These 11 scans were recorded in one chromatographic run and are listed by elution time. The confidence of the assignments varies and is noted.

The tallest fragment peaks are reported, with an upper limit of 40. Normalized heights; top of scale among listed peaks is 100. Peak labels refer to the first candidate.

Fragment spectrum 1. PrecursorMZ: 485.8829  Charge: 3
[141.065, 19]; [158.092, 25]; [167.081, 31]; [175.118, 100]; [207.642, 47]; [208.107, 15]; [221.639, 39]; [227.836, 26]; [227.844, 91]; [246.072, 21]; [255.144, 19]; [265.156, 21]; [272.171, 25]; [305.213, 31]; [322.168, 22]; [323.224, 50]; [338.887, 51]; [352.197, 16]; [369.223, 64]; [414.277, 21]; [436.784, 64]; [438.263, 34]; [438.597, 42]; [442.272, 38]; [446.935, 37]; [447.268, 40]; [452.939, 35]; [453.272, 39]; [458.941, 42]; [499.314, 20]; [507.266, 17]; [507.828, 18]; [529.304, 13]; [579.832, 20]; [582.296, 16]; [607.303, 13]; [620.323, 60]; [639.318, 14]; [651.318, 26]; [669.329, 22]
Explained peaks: 175.118 [y1 +R]; 272.171 [y2 +P]; 369.223 [y3 +P]; 442.272 [b1 +(tmtpro)-H]; 221.639 [b1++]; 529.304 [b2 +S]; 265.156 [b2++]; 158.092 [y1-NH3]; 255.144 [y2-NH3]; 352.197 [y3-NH3]; 582.296 [y6-H3PO4]; 669.329 [y7-H3PO4]; 414.277 [a1]; 305.213 [tag ion]
Call: (tmtpro)-HSC(cam)SGSS(ph)PPR (strong, 85%); else (tmtpro)-HSC(cam)SGS(ph)SPPR (very weak, 10%)
Formula: C49[13C]7H92N17[15N]2O22PS
Backbone bonds with an ion: 5 of 9
Protein's organism: Homo sapiens

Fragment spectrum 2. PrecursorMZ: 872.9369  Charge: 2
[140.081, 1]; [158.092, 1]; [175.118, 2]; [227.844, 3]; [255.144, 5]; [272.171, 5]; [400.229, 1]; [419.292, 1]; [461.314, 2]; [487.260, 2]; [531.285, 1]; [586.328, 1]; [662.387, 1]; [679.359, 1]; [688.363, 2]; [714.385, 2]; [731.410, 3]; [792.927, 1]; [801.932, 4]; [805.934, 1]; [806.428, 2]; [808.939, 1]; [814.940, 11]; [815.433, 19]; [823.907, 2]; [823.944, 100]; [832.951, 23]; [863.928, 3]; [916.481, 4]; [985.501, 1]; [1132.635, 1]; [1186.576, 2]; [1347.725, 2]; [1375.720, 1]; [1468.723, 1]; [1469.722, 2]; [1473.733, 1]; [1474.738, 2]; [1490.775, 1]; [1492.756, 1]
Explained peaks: 175.118 [y1 +R]; 272.171 [y2 +P]; 400.229 [y3 +Q]; 487.260 [y4 +S]; 586.328 [y5 +V]; 714.385 [y6 +Q]; 815.433 [y7 +T]; 916.481 [y8 +T]; 461.314 [b1 +(tmtpro)-R]; 662.387 [b3 +SN]; 158.092 [y1-NH3]; 255.144 [y2-NH3]; 985.501 [y9-H3PO4]; 1186.576 [y11-H3PO4]; 731.410 [b4-H3PO4]; 531.285 [b7-H3PO4++]; 1375.720 [b10-H3PO4]; 688.363 [b10-H3PO4++]; 823.944 [precursor-H3PO4++]; 863.928 [precursor-H2O++]
Call: (tmtpro)-RSNS(ph)TTQVSQPR (strong, 95%)
Formula: C61[13C]7H119N22[15N]2O27P
Backbone bonds with an ion: 10 of 11
Protein's organism: Homo sapiens

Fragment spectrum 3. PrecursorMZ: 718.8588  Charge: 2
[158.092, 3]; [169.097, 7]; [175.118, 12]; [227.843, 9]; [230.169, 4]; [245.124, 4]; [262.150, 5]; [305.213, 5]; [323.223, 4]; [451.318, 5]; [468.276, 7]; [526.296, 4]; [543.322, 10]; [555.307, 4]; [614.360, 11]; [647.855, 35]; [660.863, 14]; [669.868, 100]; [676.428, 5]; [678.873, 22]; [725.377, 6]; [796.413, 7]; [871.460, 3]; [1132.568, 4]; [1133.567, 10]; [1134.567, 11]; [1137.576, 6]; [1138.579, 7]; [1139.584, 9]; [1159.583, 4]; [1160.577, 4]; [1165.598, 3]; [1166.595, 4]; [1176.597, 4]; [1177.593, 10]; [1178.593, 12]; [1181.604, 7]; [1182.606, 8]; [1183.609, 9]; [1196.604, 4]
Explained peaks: 175.118 [y1 +R]; 262.150 [y2 +S]; 543.322 [y5 +PAI]; 614.360 [y6 +A]; 468.276 [b1 +(tmtpro)-Y]; 555.307 [b2 +S]; 158.092 [y1-NH3]; 245.124 [y2-NH3]; 526.296 [y5-NH3]; 871.460 [y9-H3PO4]; 725.377 [b4-H3PO4]; 796.413 [b5-H3PO4]; 669.868 [precursor-H3PO4++]; 169.097 [internal AP]; 305.213 [tag ion]
Call: (tmtpro)-YSTS(ph)APAISR (moderate, 75%); else (tmtpro)-YST(ph)SAPAISR (very weak, 20%)
Protein's organism: Homo sapiens

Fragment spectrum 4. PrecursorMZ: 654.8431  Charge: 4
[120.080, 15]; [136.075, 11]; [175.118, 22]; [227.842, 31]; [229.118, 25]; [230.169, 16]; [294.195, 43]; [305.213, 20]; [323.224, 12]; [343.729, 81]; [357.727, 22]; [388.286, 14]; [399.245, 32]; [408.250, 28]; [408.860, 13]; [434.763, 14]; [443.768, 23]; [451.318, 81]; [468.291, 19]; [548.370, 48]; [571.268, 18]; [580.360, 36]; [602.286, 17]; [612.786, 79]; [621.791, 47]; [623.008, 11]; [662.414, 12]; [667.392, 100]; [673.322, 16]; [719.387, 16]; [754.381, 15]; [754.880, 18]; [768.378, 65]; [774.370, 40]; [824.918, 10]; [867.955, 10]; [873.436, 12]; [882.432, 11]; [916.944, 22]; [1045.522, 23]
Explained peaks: 451.318 [y1 +K(tmtpro)]; 580.360 [y2 +E]; 667.392 [y3 +S]; 571.268 [b8++]; 621.791 [b9++ +T]; 768.378 [b12++ +PPV]; 824.918 [b13++ +I]; 882.432 [b14++ +D]; 612.786 [b9-H2O++]; 719.387 [b12-H3PO4++]; 916.944 [b15-H2O++]; 229.118 [internal ID]; 305.213 [tag ion]
Call: (tmtpro)-SGRS(ph)PTGNTPPVIDSVSEK(tmtpro) (weak, 55%); else (tmtpro)-SGRSPT(ph)GNTPPVIDSVSEK(tmtpro) (very weak, 10%); else (tmtpro)-SGRSPTGNT(ph)PPVIDSVSEK(tmtpro) (very weak, 10%); else (tmtpro)-S(ph)GRSPTGNTPPVIDSVSEK(tmtpro) (very weak, 10%)
Protein's organism: Homo sapiens

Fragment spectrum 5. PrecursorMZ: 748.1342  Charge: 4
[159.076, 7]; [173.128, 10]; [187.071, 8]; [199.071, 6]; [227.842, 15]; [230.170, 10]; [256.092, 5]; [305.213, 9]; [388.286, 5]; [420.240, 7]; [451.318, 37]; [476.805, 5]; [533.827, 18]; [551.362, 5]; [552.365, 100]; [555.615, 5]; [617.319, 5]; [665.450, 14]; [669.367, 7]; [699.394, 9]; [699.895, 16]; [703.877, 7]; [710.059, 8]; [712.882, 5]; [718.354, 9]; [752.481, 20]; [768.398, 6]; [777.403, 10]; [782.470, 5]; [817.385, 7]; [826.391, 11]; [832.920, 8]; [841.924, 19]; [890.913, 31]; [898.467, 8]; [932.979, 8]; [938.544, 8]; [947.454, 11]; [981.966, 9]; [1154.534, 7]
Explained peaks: 451.318 [y1 +K(tmtpro)]; 552.365 [y2 +T]; 665.450 [y3 +I]; 752.481 [y4 +S]; 938.544 [y6 +GE]; 476.805 [b4++]; 533.827 [b5++ +N]; 617.319 [b6++ +S(ph)]; 718.354 [b8++ +SD]; 826.391 [b10++ +SE]; 890.913 [b11++ +E]; 947.454 [b12++ +L]; 669.367 [b8-H3PO4++]; 712.882 [b9-H3PO4++]; 777.403 [b10-H3PO4++]; 817.385 [b10-H2O++]; 841.924 [b11-H3PO4++]; 898.467 [b12-H3PO4++]; 981.966 [b13-H2O++]; 159.076 [internal GT]; 187.071 [internal GE]; 305.213 [tag ion]
Call: (tmtpro)-GK(tmtpro)GTNS(ph)SDSEELSAGESITK(tmtpro) (weak, 55%); else (tmtpro)-GK(tmtpro)GTNSS(ph)DSEELSAGESITK(tmtpro) (weak, 40%)
Protein's organism: Homo sapiens

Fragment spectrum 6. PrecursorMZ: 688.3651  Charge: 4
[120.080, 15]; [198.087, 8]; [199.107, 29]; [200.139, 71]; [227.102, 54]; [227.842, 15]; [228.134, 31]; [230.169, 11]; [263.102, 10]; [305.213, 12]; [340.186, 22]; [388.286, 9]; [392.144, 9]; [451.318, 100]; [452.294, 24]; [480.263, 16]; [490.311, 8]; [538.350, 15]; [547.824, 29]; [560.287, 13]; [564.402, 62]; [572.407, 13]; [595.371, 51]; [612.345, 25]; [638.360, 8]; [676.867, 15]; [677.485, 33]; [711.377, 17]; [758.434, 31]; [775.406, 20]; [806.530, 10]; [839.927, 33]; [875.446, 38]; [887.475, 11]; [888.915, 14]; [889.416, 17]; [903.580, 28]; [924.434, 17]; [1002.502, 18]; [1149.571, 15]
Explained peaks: 451.318 [y1 +K(tmtpro)]; 564.402 [y2 +L]; 677.485 [y3 +L]; 806.530 [y4 +E]; 903.580 [y5 +P]; 452.294 [y5++]; 490.311 [b3++ +(tmtpro)-K(tmtpro)NQ]; 547.824 [b4++ +D]; 612.345 [b5++ +E]; 676.867 [b6++ +E]; 888.915 [b9++ +S(ph)QE]; 924.434 [b10++ +A]; 711.377 [b7-H3PO4++]; 775.406 [b8-H3PO4++]; 839.927 [b9-H3PO4++]; 875.446 [b10-H3PO4++]; 199.107 [internal PE-CO]; 227.102 [internal PE]; 340.186 [internal PEL]; 305.213 [tag ion]; 889.416 [b9++ 13C]
Call: (tmtpro)-K(tmtpro)NQDEES(ph)QEAPELLK(tmtpro) (very strong, 99%)
Formula: C97[13C]21H196N23[15N]6O42P
Backbone bonds with an ion: 10 of 14
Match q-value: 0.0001
Protein's organism: Homo sapiens

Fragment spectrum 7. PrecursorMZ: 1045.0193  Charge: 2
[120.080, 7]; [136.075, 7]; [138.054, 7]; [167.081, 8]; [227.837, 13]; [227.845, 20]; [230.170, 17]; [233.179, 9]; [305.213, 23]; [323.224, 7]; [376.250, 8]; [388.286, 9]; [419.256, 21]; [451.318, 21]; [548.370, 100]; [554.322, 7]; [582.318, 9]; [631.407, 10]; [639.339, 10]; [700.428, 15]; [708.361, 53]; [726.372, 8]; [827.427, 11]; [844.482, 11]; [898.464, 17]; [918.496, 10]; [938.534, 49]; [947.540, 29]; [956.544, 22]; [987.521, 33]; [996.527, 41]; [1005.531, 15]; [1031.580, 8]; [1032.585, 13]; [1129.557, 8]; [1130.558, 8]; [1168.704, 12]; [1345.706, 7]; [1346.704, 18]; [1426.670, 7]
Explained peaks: 451.318 [y1 +K(tmtpro)]; 548.370 [y2 +P]; 419.256 [b1 +(tmtpro)-N]; 582.318 [b2 +Y]; 639.339 [b3 +G]; 1129.557 [b7]; 631.407 [y3-H3PO4]; 708.361 [b4-H3PO4]; 918.496 [b6-H3PO4]; 1031.580 [b7-H3PO4]; 554.322 [a2]; 136.075 [immonium Y]; 305.213 [tag ion]; 1130.558 [b7 13C]
Call: (tmtpro)-NYGS(ph)PLISGST(ph)PK(tmtpro) (strong, 85%); else (tmtpro)-NYGS(ph)PLISGS(ph)TPK(tmtpro) (very weak, 5%); else (tmtpro)-NYGS(ph)PLIS(ph)GSTPK(tmtpro) (very weak, 5%)
Formula: C74[13C]14H145N17[15N]4O32P2
Backbone bonds with an ion: 6 of 12
Protein's organism: Homo sapiens

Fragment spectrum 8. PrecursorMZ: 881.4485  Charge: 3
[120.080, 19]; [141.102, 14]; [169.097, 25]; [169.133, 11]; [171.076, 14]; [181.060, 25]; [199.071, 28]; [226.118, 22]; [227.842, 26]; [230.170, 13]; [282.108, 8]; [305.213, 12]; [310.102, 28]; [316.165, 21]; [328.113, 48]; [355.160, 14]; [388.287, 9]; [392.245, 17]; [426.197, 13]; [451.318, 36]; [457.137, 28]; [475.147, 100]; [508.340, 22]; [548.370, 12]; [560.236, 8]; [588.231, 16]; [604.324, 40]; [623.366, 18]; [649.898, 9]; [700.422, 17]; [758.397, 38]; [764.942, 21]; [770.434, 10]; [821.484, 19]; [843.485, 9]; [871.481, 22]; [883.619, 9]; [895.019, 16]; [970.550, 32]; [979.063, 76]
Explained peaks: 451.318 [y1 +K(tmtpro)]; 883.619 [y2 +K(tmtpro)]; 649.898 [y6++]; 700.422 [y7++ +T]; 764.942 [y8++ +E]; 821.484 [y9++ +I]; 895.019 [y10++ +F]; 979.063 [y12++ +PA]; 970.550 [y12-NH3++]; 199.071 [b2-H3PO4]; 328.113 [b3-H3PO4]; 475.147 [b4-H3PO4]; 588.231 [b5-H3PO4]; 141.102 [internal PA-CO]; 169.097 [internal PA]; 316.165 [internal PAF]; 120.080 [immonium F]; 305.213 [tag ion]
Call: (ac)-SS(ph)EM(ox)LPAFIETSNVDK(tmtpro)K(tmtpro) (moderate, 65%); else (ac)-S(ph)SEM(ox)LPAFIETSNVDK(tmtpro)K(tmtpro) (very weak, 35%)
Protein's organism: Homo sapiens

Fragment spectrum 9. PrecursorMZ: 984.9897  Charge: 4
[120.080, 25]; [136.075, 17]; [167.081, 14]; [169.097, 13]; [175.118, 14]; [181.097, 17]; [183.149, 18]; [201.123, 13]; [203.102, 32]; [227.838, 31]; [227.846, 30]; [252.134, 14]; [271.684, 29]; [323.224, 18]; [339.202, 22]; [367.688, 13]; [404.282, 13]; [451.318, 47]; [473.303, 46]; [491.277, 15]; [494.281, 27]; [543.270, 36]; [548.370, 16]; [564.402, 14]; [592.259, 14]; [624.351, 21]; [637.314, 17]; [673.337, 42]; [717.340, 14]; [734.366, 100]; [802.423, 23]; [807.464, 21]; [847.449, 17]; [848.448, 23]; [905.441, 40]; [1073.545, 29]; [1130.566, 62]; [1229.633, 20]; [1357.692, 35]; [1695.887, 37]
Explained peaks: 175.118 [y1 +R]; 637.314 [y7]; 734.366 [y8 +P]; 367.688 [y8++]; 847.449 [y9 +L]; 1073.545 [y11 +PE]; 1130.566 [y12 +G]; 1229.633 [y13 +V]; 1357.692 [y15 +GA]; 1695.887 [y18 +PLQ]; 848.448 [y18++]; 404.282 [b1 +(tmtpro)-V]; 717.340 [y8-NH3]; 473.303 [b2-H3PO4]; 905.441 [b6-H3PO4]; 169.097 [internal PA]; 252.134 [internal PPG]; 339.202 [internal PLQ]
Call: (tmtpro)-VS(ph)PPAS(ph)PTLEVELGSAELPLQGAVGPELPPGGGHGR (strong, 90%)
Formula: C161[13C]7H273N43[15N]2O59P2
Backbone bonds with an ion: 10 of 35
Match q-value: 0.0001
Protein's organism: Homo sapiens

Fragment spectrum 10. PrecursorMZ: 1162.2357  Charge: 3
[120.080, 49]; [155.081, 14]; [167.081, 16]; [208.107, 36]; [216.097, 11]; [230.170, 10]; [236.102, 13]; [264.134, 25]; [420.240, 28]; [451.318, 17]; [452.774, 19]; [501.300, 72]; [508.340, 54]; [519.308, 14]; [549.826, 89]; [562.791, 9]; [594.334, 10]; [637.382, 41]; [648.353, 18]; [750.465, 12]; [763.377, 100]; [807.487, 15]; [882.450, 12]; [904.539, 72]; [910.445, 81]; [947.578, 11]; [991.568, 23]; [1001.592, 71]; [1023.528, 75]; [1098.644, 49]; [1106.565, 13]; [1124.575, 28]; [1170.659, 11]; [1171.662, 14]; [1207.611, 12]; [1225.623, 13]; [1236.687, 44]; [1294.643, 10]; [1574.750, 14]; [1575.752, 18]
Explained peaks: 451.318 [y1 +K(tmtpro)]; 508.340 [y2 +G]; 637.382 [y3 +E]; 750.465 [y4 +L]; 807.487 [y5 +G]; 904.539 [y6 +P]; 452.774 [y6++]; 1001.592 [y7 +P]; 501.300 [y7++]; 1098.644 [y8 +P]; 549.826 [y8++]; 420.240 [b1 +(tmtpro)-D]; 519.308 [b2 +V]; 648.353 [b3 +E]; 763.377 [b4 +D]; 910.445 [b5 +F]; 1023.528 [b6 +I]; 1124.575 [b7 +T]; 1225.623 [b8 +T]; 1574.750 [b11 +SFD]; 1106.565 [b7-H2O]; 1207.611 [b8-H2O]; 1294.643 [b9-H2O]; 882.450 [a5]; 155.081 [internal PG]; 216.097 [internal SQ]; 120.080 [immonium F]; 1575.752 [b11 13C]
Call: (tmtpro)-DVEDFITTSFDSQETLSS(ph)PPPGLEGK(tmtpro) (weak, 55%); else (tmtpro)-DVEDFITTSFDSQETLS(ph)SPPPGLEGK(tmtpro) (very weak, 30%); else (tmtpro)-DVEDFITTSFDSQET(ph)LSSPPPGLEGK(tmtpro) (very weak, 10%); else (tmtpro)-DVEDFITTSFDS(ph)QETLSSPPPGLEGK(tmtpro) (very weak, 5%)
Protein's organism: Homo sapiens

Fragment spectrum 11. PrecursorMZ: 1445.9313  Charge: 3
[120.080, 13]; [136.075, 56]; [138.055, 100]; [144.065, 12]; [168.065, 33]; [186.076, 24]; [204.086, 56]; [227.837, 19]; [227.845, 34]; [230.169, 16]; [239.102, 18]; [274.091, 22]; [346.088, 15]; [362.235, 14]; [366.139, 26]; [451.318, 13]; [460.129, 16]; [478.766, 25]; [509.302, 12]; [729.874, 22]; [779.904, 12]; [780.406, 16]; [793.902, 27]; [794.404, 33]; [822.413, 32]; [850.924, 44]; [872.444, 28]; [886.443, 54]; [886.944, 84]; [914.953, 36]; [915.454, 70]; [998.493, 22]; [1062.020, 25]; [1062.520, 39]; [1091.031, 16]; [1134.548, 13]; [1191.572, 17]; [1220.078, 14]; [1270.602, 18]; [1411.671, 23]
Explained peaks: 239.102 [y2 +YG]; 362.235 [b1 +(tmtpro)-G]; 509.302 [b2 +F]; 478.766 [b6++]; 729.874 [b11++]; 793.902 [b12++ +Q]; 822.413 [b13++ +G]; 850.924 [b14++ +G]; 886.443 [b15++ +A]; 914.953 [b16++ +G]; 1062.020 [b19-H3PO4++]; 346.088 [internal DDD]; 460.129 [internal DNDD]; 120.080 [immonium F]; 136.075 [immonium Y]; 794.404 [b12++ 13C]; 886.944 [b15++ 13C]; 915.454 [b16++ 13C]; 1062.520 [b19-H3PO4++ 13C]
Call: (tmtpro)-GFGSFRFPSGNQGGAGPS(ph)QGSGGGTGGS(ph)VYTEDNDDDLYG (very weak, 20%); else (tmtpro)-GFGSFRFPSGNQGGAGPS(ph)QGS(ph)GGGTGGSVYTEDNDDDLYG (very weak, 15%); else (tmtpro)-GFGSFRFPSGNQGGAGPS(ph)QGSGGGTGGSVYT(ph)EDNDDDLYG (very weak, 10%); else (tmtpro)-GFGSFRFPSGNQGGAGPS(ph)QGSGGGT(ph)GGSVYTEDNDDDLYG (very weak, 10%); else none of these (weak, 45%)

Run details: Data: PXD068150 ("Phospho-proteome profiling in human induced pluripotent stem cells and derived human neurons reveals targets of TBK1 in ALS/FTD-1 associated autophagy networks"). Sample species: Homo sapiens. Conditions of this sample: method: TMTpro 18-plex, Orbitrap HCD MS2. Protease used: trypsin. Ion dissociation was performed by HCD.